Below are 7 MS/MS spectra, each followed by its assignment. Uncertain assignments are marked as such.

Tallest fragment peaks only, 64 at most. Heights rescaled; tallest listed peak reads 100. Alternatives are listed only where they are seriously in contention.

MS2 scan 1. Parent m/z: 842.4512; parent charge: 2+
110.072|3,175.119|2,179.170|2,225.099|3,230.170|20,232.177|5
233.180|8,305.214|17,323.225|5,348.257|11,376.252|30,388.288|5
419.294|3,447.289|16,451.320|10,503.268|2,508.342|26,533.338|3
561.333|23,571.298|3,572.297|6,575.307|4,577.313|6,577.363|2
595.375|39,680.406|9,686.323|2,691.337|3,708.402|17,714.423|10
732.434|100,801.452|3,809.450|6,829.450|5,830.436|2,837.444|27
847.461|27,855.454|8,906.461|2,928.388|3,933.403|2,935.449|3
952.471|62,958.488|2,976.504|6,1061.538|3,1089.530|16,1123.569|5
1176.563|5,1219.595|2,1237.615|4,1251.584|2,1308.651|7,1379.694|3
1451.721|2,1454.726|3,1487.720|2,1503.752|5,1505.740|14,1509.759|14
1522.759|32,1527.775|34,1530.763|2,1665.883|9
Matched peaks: 451.32 [y(1) +K[+304.2071]], 508.34 [y(2) +G], 595.38 [y(3) +S], 732.43 [y(4) +H], 847.46 [y(5) +N[+0.9840]], 976.50 [y(6) +E], 1123.57 [y(7) +F], 1237.62 [y(8) +N], 1308.65 [y(9) +A], 376.25 [b(1) +[+304.2071]-A], 447.29 [b(2) +A], 561.33 [b(3) +N], 708.40 [b(4) +F], 837.44 [b(5) +E], 952.47 [b(6) +N[+0.9840]], 1089.53 [b(7) +H], 1176.56 [b(8) +S], 577.36 [y(3)-H2O], 714.42 [y(4)-H2O], 829.45 [y(5)-H2O], 830.44 [y(5)-NH3], 958.49 [y(6)-H2O], 1219.60 [y(8)-H2O], 935.45 [b(6)-NH3], 348.26 [a(1)], 419.29 [a(2)], 533.34 [a(3)], 680.41 [a(4)], 809.45 [a(5)], 1061.54 [a(7)], 225.10 [int HS], 110.07 [H immonium], 305.21 [intact tag]
Peptide call: [+304.2071]-AANFEN[+0.9840]HSGK[+304.2071], very strong
PTMs: a TMTpro tag on the N-terminus, deamidation on N6 and a TMTpro tag on K10
Organism: Homo sapiens

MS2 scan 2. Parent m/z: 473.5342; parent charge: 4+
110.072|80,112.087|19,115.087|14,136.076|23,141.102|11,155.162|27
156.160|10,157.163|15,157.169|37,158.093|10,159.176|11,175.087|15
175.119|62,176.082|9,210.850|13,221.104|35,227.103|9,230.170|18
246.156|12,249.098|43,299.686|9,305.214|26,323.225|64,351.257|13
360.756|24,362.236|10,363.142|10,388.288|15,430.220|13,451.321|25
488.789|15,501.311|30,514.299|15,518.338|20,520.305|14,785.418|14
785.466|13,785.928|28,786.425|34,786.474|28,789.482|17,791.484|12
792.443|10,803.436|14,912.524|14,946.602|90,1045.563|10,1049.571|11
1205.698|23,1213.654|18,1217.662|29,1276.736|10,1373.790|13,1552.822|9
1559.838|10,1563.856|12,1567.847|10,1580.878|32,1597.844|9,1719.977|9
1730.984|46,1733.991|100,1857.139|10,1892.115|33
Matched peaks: 175.12 [y(1) +R], 246.16 [y(2) +A], 1205.70 [y(7)], 1276.74 [y(8) +A], 1373.79 [y(9) +P], 362.24 [b(1) +[+304.2071]-G], 518.34 [b(2) +R], 912.52 [b(6)], 158.09 [y(1)-NH3], 430.22 [y(3)-H2O], 501.31 [b(2)-NH3], 299.69 [b(3)-NH3 2+], 112.09 [R-NH3 immonium], 305.21 [intact tag]
Peptide call: [+304.2071]-GRPAPEVK[+304.2071]W[+15.9949]AR, very weak

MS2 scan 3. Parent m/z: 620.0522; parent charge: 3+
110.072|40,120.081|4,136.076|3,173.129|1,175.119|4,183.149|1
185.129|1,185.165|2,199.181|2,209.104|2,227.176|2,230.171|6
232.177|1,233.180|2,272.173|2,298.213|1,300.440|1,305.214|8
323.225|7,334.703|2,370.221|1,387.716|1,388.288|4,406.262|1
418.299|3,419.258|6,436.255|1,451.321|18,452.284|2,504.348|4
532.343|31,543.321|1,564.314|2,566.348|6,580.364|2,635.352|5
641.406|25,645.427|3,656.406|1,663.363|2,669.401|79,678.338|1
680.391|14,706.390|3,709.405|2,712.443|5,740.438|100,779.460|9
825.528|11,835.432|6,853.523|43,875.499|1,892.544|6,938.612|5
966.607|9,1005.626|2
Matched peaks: 451.32 [y(1) +K[+304.2071]], 566.35 [y(2) +N[+0.9840]], 680.39 [y(3) +N], 779.46 [y(4) +V], 892.54 [y(5) +L], 1005.63 [y(6) +I], 419.26 [b(1) +[+304.2071]-N], 532.34 [b(2) +L], 669.40 [b(3) +H], 740.44 [b(4) +A], 853.52 [b(5) +L], 966.61 [b(6) +I], 663.36 [y(3)-NH3], 504.35 [a(2)], 641.41 [a(3)], 712.44 [a(4)], 825.53 [a(5)], 938.61 [a(6)], 185.13 [int AL], 199.18 [int LI-CO], 209.10 [int HA], 227.18 [int LI], 298.21 [int ALI], 110.07 [H immonium], 305.21 [intact tag]
Peptide call: [+304.2071]-NLHALILVNN[+0.9840]K[+304.2071], very strong
PTMs: a TMTpro tag on the N-terminus, deamidation on N10 and a TMTpro tag on K11
Organism: Homo sapiens

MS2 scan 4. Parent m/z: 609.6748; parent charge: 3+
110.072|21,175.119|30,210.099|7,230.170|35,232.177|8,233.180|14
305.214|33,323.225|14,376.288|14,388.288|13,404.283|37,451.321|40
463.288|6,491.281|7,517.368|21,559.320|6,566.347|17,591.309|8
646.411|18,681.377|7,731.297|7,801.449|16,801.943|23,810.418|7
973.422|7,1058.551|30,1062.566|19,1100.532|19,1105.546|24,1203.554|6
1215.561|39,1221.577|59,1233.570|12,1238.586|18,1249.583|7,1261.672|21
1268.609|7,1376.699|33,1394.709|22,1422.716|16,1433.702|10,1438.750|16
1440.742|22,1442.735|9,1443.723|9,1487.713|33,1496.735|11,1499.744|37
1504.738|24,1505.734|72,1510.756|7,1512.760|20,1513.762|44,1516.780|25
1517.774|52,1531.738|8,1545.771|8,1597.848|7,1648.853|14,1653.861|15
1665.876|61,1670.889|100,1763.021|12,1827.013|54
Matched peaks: 451.32 [y(1) +K[+304.2071]], 566.35 [y(2) +D], 681.38 [y(3) +N[+0.9840]], 810.42 [y(4) +E], 591.31 [y(7) 2+ +TNR], 404.28 [b(1) +[+304.2071]-V], 517.37 [b(2) +I], 646.41 [b(3) +E], 1261.67 [b(8)], 1376.70 [b(9) +D], 376.29 [a(1)], 1827.01 [precursor], 305.21 [intact tag]
Peptide call: [+304.2071]-VIETNREN[+0.9840]DK[+304.2071], very strong
PTMs: a TMTpro tag on the N-terminus, deamidation on N8 and a TMTpro tag on K10
Organism: Homo sapiens

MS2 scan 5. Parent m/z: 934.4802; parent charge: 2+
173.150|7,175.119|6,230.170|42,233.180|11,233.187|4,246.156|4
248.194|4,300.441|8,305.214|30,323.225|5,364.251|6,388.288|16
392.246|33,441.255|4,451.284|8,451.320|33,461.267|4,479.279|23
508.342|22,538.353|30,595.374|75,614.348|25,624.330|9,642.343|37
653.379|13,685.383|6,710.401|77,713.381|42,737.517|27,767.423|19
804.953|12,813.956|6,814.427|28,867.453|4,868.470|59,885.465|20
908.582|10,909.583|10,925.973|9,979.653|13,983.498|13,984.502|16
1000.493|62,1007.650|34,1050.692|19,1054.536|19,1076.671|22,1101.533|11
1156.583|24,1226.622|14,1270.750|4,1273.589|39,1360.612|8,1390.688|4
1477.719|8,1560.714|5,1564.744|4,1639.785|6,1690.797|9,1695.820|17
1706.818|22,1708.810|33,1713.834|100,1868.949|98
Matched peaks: 451.32 [y(1) +K[+304.2071]], 508.34 [y(2) +G], 595.37 [y(3) +S], 710.40 [y(4) +D], 767.42 [y(5) +G], 868.47 [y(6) +T], 983.50 [y(7) +D], 1054.54 [y(8) +A], 1226.62 [y(10) +AT], 392.25 [b(1) +[+304.2071]-S], 479.28 [b(2) +S], 642.34 [b(3) +Y], 713.38 [b(4) +A], 814.43 [b(5) +T], 885.47 [b(6) +A], 1000.49 [b(7) +D], 1101.53 [b(8) +T], 1273.59 [b(10) +GD], 1360.61 [b(11) +S], 461.27 [b(2)-H2O], 624.33 [b(3)-H2O], 867.45 [b(6)-H2O], 364.25 [a(1)], 451.28 [a(2)], 614.35 [a(3)], 685.38 [a(4)], 925.97 [precursor-NH3 2+], 305.21 [intact tag], 984.50 [y(7) 13C]
Peptide call: [+304.2071]-SSYATADTGDSGK[+304.2071], very strong
PTMs: a TMTpro tag on the N-terminus and a TMTpro tag on K13
Organism: Homo sapiens

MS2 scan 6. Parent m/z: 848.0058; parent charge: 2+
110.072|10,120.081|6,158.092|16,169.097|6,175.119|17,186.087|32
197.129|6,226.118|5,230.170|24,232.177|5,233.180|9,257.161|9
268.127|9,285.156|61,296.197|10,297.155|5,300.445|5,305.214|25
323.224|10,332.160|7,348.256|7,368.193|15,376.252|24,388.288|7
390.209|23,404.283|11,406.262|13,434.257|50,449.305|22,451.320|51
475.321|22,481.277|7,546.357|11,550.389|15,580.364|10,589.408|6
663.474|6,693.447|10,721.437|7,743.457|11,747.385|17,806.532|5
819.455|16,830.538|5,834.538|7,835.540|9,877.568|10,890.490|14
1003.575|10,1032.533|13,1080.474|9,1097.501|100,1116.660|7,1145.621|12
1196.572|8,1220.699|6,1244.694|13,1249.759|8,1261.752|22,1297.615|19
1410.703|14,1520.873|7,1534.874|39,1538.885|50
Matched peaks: 451.32 [y(1) +K[+304.2071]], 550.39 [y(2) +V], 663.47 [y(3) +L], 834.54 [y(5) +GN], 434.26 [b(1) +[+304.2071]-E], 747.39 [b(4) +PSE], 406.26 [a(1)], 305.21 [intact tag], 835.54 [y(5) 13C]
Peptide call: [+304.2071]-EPSEIGNLVK[+304.2071] as its M+1 isotope, very strong
PTMs: a TMTpro tag on the N-terminus and a TMTpro tag on K10
Organism: Homo sapiens

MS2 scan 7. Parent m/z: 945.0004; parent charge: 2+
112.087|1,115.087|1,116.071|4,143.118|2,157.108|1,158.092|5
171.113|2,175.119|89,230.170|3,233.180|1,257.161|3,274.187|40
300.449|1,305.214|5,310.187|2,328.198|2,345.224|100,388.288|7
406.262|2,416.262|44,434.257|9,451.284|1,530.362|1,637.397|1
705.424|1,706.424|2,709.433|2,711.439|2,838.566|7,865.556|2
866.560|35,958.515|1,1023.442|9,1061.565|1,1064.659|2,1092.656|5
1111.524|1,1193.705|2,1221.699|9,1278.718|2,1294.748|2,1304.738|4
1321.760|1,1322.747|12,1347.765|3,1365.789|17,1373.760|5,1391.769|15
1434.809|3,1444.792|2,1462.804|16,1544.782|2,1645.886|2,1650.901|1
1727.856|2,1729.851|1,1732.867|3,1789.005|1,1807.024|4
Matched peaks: 175.12 [y(1) +R], 274.19 [y(2) +V], 345.22 [y(3) +A], 416.26 [y(4) +A], 1023.44 [y(9)], 434.26 [b(1) +[+304.2071]-E], 866.56 [b(2) +K[+304.2071]], 1092.66 [b(4) +PE], 1221.70 [b(5) +E], 1322.75 [b(6) +T], 1544.78 [b(8) +C[+47.9847]A], 157.11 [y(1)-H2O], 158.09 [y(1)-NH3], 257.16 [y(2)-NH3], 328.20 [y(3)-NH3], 1304.74 [b(6)-H2O], 406.26 [a(1)], 838.57 [a(2)], 1064.66 [a(4)], 1193.71 [a(5)], 1294.75 [a(6)], 143.12 [int AV-CO], 171.11 [int AV], 530.36 [int K[+304.2071]P], 112.09 [R-NH3 immonium], 305.21 [intact tag]
Peptide call: [+304.2071]-EK[+304.2071]PEETC[+47.9847]AAVR, strong
PTMs: a TMTpro tag on the N-terminus, a TMTpro tag on K2 and trioxidation on C7
Organism: Homo sapiens

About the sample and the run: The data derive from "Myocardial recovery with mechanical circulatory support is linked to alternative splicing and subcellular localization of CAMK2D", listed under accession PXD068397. This one is from Homo sapiens. The study seeks molecular signatures of myocardial recovery (reverse remodeling) after left ventricular assist device support in heart failure. Paired pre- and post-LVAD myocardial samples from responders and non-responders, plus non-failing control hearts, were profiled by RNA-seq and TMT proteomics and phosphoproteomics, with follow-up in rodent cardiomyocytes and engineered heart tissues. The digestion used trypsin. Spectra were acquired on Q Exactive HF-X. Charge deconvolution was applied to those fragments whose charge was readable.